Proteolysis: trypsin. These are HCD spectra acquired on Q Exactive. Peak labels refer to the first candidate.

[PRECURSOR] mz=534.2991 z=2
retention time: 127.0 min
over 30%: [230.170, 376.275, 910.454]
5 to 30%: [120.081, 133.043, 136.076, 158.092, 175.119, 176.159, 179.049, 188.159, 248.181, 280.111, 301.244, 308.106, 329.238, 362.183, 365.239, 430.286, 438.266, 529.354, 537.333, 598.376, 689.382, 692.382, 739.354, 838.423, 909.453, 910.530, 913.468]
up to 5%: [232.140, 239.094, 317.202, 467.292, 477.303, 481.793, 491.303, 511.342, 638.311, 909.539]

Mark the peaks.
y1 175.119, y2 232.140, y5 638.311, y6 739.354, b1 329.238, b2 430.286, b3 529.354, b4 689.382, y1-NH3 158.092, y3-NH3 362.183, b3-H2O 511.342, a1 301.244, imm F 120.081, imm C(cam) 133.043, cleaved tag 230.170

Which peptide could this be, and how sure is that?
(tmt)-VTVC(cam)FGR
Estimated probability: 99%

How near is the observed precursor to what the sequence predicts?
Calculation gives m/z 534.2971, hence an error of +3.7 ppm.